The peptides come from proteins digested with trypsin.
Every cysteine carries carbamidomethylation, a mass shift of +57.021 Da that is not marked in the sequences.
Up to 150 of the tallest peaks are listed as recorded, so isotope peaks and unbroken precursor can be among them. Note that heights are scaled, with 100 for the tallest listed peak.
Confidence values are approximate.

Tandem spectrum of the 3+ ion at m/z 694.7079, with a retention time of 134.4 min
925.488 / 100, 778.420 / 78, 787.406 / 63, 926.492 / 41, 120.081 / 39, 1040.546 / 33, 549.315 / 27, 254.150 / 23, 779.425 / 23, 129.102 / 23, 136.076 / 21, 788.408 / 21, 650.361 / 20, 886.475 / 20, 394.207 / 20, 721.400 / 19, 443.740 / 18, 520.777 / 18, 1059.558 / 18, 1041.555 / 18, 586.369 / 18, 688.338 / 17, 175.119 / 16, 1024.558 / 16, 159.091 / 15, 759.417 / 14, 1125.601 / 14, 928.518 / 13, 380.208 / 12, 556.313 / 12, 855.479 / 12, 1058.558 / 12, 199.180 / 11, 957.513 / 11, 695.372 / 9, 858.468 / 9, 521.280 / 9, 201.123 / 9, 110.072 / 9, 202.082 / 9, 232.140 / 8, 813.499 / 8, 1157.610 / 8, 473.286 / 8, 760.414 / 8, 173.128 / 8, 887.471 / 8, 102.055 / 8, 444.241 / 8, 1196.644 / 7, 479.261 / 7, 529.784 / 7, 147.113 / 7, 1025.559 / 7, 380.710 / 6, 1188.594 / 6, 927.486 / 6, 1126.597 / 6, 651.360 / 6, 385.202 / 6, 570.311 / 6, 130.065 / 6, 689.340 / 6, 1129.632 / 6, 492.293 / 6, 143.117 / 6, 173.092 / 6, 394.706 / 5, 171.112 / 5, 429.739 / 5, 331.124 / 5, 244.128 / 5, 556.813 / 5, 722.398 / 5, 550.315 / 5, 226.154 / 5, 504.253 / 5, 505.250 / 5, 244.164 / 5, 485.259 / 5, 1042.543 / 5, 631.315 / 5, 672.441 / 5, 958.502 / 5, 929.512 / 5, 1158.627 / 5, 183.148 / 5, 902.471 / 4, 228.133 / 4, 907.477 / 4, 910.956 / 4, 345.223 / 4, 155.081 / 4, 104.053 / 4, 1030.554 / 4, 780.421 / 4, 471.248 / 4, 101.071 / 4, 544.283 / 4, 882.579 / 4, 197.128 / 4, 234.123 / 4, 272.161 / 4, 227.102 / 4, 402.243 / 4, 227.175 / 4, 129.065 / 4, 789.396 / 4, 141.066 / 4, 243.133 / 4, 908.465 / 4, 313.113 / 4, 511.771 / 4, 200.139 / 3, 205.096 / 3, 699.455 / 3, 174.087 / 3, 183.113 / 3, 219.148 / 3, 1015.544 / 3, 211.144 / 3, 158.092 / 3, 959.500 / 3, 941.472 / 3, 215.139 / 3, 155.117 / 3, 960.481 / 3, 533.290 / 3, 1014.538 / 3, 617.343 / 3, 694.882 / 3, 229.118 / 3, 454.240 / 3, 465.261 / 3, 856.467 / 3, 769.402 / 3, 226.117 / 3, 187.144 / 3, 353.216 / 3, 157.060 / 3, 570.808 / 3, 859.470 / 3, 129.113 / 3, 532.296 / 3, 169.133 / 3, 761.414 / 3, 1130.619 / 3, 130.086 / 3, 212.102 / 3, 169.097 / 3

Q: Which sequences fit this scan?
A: GGRSSVSGVVATVFGATGFLGR
Estimated probability: 99%

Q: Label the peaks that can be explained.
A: GA-CO internal = 101.07, F immonium = 120.08, GA internal = 129.07, R immonium = 129.11, VA-CO internal = 143.12, AT-H2O internal = 155.08, y(1)-NH3 = 158.09, VA internal = 171.11, AT internal = 173.09, TV-CO internal = 173.13, y(1) = 175.12, TV-H2O internal = 183.11, TV internal = 201.12, FG internal = 205.10, VSG-H2O internal = 226.12, y(2) = 232.14, VSG internal = 244.13, VAT-H2O internal = 254.15, VAT internal = 272.16, y(3) = 345.22, b(9)-H2O(2+) = 385.20, b(9)(2+) = 394.21, b(9)(2+) isotope = 394.71, b(10)(2+) = 443.74, b(10)(2+) isotope = 444.24, y(9)-H2O(2+) = 454.24, b(11)(2+) = 479.26, y(4) = 492.29, b(12)-H2O(2+) = 520.78, b(12)-H2O(2+) isotope = 521.28, b(12)(2+) = 529.78, b(6) = 544.28, y(5) = 549.32, y(5) isotope = 550.32, b(13)-H2O(2+) = 570.31, b(13)-H2O(2+) isotope = 570.81, b(7) = 631.32, y(6) = 650.36, y(6) isotope = 651.36, b(8) = 688.34, b(8) isotope = 689.34, y(7) = 721.40, y(7) isotope = 722.40, b(9)-H2O = 769.40, y(8) = 778.42, y(8) isotope = 779.43, b(9) = 787.41, b(9) isotope = 788.41, b(10) = 886.48, b(10) isotope = 887.47, y(9)-H2O = 907.48, y(9)-NH3 = 908.47, y(9) = 925.49, y(9) isotope = 926.49, a(11) = 929.51, b(11) = 957.51, y(10) = 1024.56, y(10) isotope = 1025.56, b(12)-H2O = 1040.55, parent(2+) = 1041.56, b(12) = 1058.56, y(11) = 1125.60, y(11) isotope = 1126.60, y(12) = 1196.64